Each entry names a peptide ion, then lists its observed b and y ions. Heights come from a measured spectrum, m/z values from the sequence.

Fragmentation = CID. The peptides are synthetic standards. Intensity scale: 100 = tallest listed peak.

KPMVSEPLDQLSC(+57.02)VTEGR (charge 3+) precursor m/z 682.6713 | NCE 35
226.155 3 b2
228.636 3 b4^2+
232.140 10 y2
272.152 16 b5^2+
357.195 4 b3
361.183 21 y3
385.199 4 b7^2+
404.685 10 y7^2+
441.741 3 b8^2+
456.264 10 b4
461.227 13 y8^2+
462.231 57 y4
499.255 13 b9^2+
525.256 11 y9^2+
543.296 9 b5
561.299 41 y5
563.284 20 b10^2+
582.769 14 y10^2+
619.826 89 b11^2+
639.311 11 y11^2+
663.342 59 b12^2+
672.339 40 b6
687.838 3 y12^2+
721.330 39 y6
743.357 19 b13^2+
752.359 6 y13^2+
769.391 7 b7
792.892 39 b14^2+
795.875 3 y14^2+
808.362 100 y7
843.415 24 b15^2+
845.409 6 y15^2+
882.475 16 b8
907.937 16 b16^2+
910.930 14 y16^2+
921.446 23 y8
936.448 13 b17^2+
959.456 7 y17^2+
997.502 10 b9
1049.504 7 y9
1125.561 9 b10
1164.531 4 y10
1238.645 6 b11
1325.677 1 b12

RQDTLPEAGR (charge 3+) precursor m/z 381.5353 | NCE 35
251.124 2 b4^2+
265.140 100 y5^2+
303.178 2 y3
307.666 18 b5^2+
356.193 2 b6^2+
372.206 2 y7^2+
420.714 1 b7^2+
432.220 2 y4
456.233 2 b8^2+
484.743 2 b9^2+
501.242 14 b4
529.273 40 y5
614.326 39 b5

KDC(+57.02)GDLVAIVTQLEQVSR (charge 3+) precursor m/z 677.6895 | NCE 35
244.129 2 b2
245.143 1 y4^2+
262.151 25 y2
361.219 17 y3
430.235 7 y7^2+
480.759 8 y8^2+
486.745 14 b9^2+
489.278 27 y4
530.293 6 y9^2+
536.279 26 b10^2+
576.208 2 b5
586.835 13 y10^2+
618.321 50 y5
622.354 3 y11^2+
650.832 26 b12^2+
671.888 2 y12^2+
689.292 4 b6
707.374 46 b13^2+
728.430 1 y13^2+
731.405 28 y6
771.895 37 b14^2+
785.944 3 y14^2+
788.361 11 b7
814.454 3 y15^2+
835.925 42 b15^2+
859.398 28 b8
885.459 100 b16^2+
894.470 3 y16^2+
928.975 64 b17^2+
951.983 2 y17^2+
960.511 19 y8
972.482 21 b9
1059.579 5 y9
1071.550 9 b10
1172.598 3 b11

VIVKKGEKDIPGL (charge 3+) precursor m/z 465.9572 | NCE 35
189.123 2 y2
213.160 12 b2
286.176 16 y3
312.228 1 b3
377.745 2 b7^2+
386.216 1 y7^2+
399.260 10 y4
414.727 5 y8^2+
440.323 2 b4
441.792 3 b8^2+
478.774 3 y9^2+
499.306 4 b9^2+
542.822 10 y10^2+
555.848 26 b10^2+
568.418 2 b5
592.356 100 y11^2+
604.374 11 b11^2+
625.440 3 b6
632.885 68 b12^2+
642.382 9 y6
648.898 18 y12^2+
828.446 2 y8
956.541 2 y9

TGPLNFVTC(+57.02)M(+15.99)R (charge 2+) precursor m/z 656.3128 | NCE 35
256.129 4 b3
322.154 3 y2
341.654 8 y5^2+
369.213 6 b4
472.210 2 y7^2+
482.185 21 y3
483.256 9 b5
577.278 100 y9^2+
583.233 74 y4
605.789 9 y10^2+
630.325 12 b6
682.301 65 y5
729.393 14 b7
829.370 57 y6
830.441 15 b8
943.412 48 y7
1056.496 4 y8
1137.507 2 b10
1153.549 1 y9

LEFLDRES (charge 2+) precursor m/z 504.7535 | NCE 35
235.092 2 y2
243.134 49 b2
383.690 10 y6^2+
387.711 1 b6^2+
390.202 18 b3
391.194 16 y3
448.211 4 y7^2+
452.232 27 b7^2+
618.313 2 b5
619.305 27 y5
766.373 100 y6
774.414 5 b6
895.416 4 y7
903.457 4 b7

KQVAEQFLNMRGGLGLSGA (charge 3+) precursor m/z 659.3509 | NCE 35
234.108 6 y3
347.193 1 y4
404.214 4 y5
459.745 1 y10^2+
472.764 3 b8^2+
517.298 3 y6
529.785 2 b9^2+
556.309 1 b5
573.308 2 y12^2+
574.320 2 y7
595.305 4 b10^2+
631.341 8 y8
646.843 5 y13^2+
673.356 10 b11^2+
701.867 2 b12^2+
730.377 5 b13^2+
787.442 31 y9
810.912 2 y16^2+
815.430 19 b15^2+
831.436 2 b7
871.972 100 b16^2+
915.488 51 b17^2+
918.483 1 y10
924.475 4 y18^2+
944.520 12 b8
1032.526 3 y11

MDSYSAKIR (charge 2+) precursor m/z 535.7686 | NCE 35
175.119 7 y1
244.171 3 y4^2+
247.075 11 b2
288.203 13 y2
334.107 9 b3
369.219 6 y6^2+
412.735 100 y7^2+
416.298 14 y3
448.713 2 b8^2+
470.248 41 y8^2+
487.335 24 y4
497.170 8 b4
574.367 56 y5
584.202 4 b5
655.239 3 b6
737.430 23 y6
783.334 2 b7
824.462 33 y7
896.418 8 b8
939.489 18 y8

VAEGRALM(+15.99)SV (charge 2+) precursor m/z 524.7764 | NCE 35
171.113 18 b2
205.118 37 y2
300.155 7 b3
352.154 31 y3
357.177 1 b4
422.721 32 b8^2+
439.724 42 y8^2+
465.238 7 y4
466.237 100 b9^2+
475.242 28 y9^2+
513.278 11 b5
536.275 3 y5
584.315 11 b6
692.376 3 y6
697.399 54 b7
749.397 28 y7
844.435 66 b8
878.440 48 y8
931.467 5 b9
949.477 9 y9

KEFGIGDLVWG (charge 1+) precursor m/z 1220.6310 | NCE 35
575.319 11 b5
632.340 4 b6
747.367 24 b7
759.404 2 y7
816.425 3 y8
860.451 20 b8
959.520 100 b9
963.493 6 y9
1092.536 2 y10
1145.599 82 b10

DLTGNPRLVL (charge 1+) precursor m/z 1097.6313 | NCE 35
597.408 9 y5
711.451 1 y6
754.384 8 b7
768.473 3 y7
867.468 4 b8
869.520 7 y8
966.537 9 b9
982.604 100 y9